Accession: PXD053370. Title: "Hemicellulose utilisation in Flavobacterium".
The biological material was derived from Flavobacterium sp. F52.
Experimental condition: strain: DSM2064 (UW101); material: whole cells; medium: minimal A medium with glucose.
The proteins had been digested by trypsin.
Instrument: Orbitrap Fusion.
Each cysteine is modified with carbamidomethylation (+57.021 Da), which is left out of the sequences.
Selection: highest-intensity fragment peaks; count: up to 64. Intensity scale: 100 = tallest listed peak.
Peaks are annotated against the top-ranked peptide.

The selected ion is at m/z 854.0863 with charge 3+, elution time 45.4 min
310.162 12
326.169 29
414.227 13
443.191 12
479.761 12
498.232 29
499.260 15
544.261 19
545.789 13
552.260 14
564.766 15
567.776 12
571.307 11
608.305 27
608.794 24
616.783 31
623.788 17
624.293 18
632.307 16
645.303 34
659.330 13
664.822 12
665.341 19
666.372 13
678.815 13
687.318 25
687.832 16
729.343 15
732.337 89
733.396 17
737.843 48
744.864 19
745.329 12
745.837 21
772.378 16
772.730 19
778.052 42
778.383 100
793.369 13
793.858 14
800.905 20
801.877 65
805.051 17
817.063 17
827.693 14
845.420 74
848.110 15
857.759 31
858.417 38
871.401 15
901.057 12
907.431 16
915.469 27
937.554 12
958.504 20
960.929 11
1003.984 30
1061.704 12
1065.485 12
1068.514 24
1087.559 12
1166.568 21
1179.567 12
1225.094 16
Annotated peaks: 498.23 is y4, 645.30 is y5 +F, 732.34 is y6 +S, 845.42 is y7 +L, 958.50 is y8 +L, 479.76 is y8++, 608.31 is y10++ +EQ, 1068.51 is y18++, 1166.57 is y20++ +PV, 778.05 is y20+++, 326.17 is b3 +LDP, 687.32 is b6 +VMM, 616.78 is b11++, 737.84 is b13++ +IE, 801.88 is b14++ +Q, 858.42 is b15++ +L, 793.37 is b14-NH3++, 443.19 is int. DPVM, 778.38 is y20+++ isotope
Leading candidate: LDPVMMDKNTSIEQLLSFYMGK 99%
Chemical formula: C113H182N26O35S3
Explained intensity: 51%
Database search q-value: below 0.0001
Measured neutral mass: 2559.237 Da